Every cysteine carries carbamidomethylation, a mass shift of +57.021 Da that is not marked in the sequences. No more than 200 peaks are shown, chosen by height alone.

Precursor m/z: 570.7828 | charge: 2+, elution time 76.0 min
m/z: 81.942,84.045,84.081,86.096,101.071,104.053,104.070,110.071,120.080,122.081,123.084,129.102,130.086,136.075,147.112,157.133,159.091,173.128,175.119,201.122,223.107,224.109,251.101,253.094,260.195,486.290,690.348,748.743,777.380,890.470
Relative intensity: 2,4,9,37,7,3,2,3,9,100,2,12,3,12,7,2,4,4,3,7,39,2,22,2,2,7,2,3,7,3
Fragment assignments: y1 +K = 147.112, y2 +L = 260.195, y4 +PE = 486.290, y6 +GM(ox) = 690.348, y7 +S = 777.380, y8 +L = 890.470, b2 +SY = 251.101, y1-H2O = 129.102, y1-NH3 = 130.086, a2 = 223.107, LS-CO internal = 173.128, LS internal = 201.122, imm. E-H2O = 84.045, imm. K-NH3 = 84.081, imm. L/I = 86.096, imm. M = 104.053, imm. Y = 136.075, a2 isotope = 224.109
Possible peptides: {"SYLSGM(ox)PELK": "99%"}
Molecular formula: C50H81N11O17S; Monoisotopic mass: 1139.5533 Da; Precursor error: -1.9 ppm; Explained intensity: 57%; Bond coverage: 6 of 9; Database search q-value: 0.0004; Precursor neutral mass: 1139.551 Da; Stretches of unproven order: S1-Y2, G5-M6, P7-E8

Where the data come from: Sample details: organism: marine phytoplankton community (marine metagenome); material: seawater particulate biomass on GFF filter; setting: coastal Antarctic surface ocean, shipboard incubation; treatment: zinc. The protease here was trypsin. The experiment used Orbitrap Fusion as its mass spectrometer.